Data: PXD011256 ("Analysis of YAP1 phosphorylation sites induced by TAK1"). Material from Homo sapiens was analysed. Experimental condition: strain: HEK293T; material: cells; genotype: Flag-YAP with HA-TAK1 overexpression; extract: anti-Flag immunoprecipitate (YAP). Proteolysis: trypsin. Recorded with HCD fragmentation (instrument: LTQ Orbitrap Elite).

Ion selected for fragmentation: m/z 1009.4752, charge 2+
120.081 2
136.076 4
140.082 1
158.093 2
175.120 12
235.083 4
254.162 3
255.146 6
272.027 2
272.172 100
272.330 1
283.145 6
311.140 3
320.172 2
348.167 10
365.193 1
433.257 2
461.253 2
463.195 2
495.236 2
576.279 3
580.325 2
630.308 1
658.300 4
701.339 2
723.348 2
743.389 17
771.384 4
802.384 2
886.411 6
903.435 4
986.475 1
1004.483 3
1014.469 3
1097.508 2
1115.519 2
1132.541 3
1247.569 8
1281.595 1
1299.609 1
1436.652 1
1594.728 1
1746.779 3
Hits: {"YFLN(-nh3)HIDQTTTWQDPR": "likely, 70%"}
Identified fragments: 120.081 (imm. F); 136.076 (imm. Y); 158.093 (y1-NH3); 175.120 (y1); 235.083 (int(N(-nh3)H)); 254.162 (y2-H2O); 255.146 (y2-NH3); 272.172 (y2); 283.145 (a2); 311.140 (b2); 348.167 (int(LN(-nh3)H)); 461.253 (int(LN(-nh3)HI)); 463.195 (int(N(-nh3)HID)); 495.236 (int(FLN(-nh3)H)); 630.308 (a5); 658.300 (b5); 701.339 (y5); 743.389 (a6); 771.384 (b6); 802.384 (y6); 886.411 (b7); 903.435 (y7); 986.475 (y8-H2O); 1004.483 (y8); 1014.469 (b8); 1097.508 (b9-H2O); 1115.519 (b9); 1132.541 (y9); 1247.569 (y10); 1299.609 (b11-H2O); 1594.728 (y13); 1746.779 (b14)